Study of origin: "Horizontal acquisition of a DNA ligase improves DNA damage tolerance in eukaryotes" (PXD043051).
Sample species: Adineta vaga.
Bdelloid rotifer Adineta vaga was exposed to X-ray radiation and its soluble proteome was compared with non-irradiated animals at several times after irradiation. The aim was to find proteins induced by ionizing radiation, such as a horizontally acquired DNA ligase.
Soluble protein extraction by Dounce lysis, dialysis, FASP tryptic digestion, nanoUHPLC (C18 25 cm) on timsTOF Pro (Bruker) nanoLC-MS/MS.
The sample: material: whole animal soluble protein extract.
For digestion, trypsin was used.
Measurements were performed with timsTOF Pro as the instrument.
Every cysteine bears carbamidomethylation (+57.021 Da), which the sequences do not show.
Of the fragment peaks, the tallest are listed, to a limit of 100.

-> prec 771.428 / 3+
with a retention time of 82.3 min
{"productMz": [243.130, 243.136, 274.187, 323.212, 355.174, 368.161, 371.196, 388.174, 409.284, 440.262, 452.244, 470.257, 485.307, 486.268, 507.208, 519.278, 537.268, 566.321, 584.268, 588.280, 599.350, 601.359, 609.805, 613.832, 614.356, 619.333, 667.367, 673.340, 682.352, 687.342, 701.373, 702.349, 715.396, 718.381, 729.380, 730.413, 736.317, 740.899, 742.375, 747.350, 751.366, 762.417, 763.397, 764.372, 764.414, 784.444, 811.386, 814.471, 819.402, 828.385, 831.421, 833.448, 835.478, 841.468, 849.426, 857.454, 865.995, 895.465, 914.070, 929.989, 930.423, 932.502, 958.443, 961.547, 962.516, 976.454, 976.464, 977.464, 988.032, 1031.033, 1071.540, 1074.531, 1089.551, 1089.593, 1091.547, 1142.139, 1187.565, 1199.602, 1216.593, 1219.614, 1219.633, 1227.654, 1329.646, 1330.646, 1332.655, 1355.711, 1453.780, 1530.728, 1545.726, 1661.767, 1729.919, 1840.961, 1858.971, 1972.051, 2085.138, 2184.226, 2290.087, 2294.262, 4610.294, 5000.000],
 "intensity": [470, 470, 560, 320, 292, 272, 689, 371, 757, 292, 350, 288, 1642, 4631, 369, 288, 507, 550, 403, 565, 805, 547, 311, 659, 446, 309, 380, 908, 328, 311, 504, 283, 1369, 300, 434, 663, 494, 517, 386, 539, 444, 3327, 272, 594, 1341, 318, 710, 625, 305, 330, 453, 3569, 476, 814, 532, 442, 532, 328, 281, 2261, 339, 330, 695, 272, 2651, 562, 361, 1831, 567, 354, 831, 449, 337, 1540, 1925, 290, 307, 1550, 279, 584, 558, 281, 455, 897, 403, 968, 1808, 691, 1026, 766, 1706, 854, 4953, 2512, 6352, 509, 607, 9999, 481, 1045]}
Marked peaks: {"485.31": "y5", "614.36": "y6 +E", "715.40": "y7 +T", "814.47": "y8 +V", "961.55": "y9 +F", "1089.59": "y10 +Q", "613.83": "y11++ +H", "1972.05": "y17", "2085.14": "y18 +L", "2184.23": "y19 +V", "323.21": "b3-H2O", "667.37": "b11-H2O++", "740.90": "b12-H2O++"}
Proposed peptide: QVLVEYLIQHQFVTEPAGLK (99%)
Molecular formula: C108H170N26O30
Calculated mass: 2311.2576 Da
Matched intensity: 18%
Backbone bonds with an ion: 10 of 19
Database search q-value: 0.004
Measured neutral mass: 2311.262 Da
Stretches of unproven order: V4-Q9, P16-K20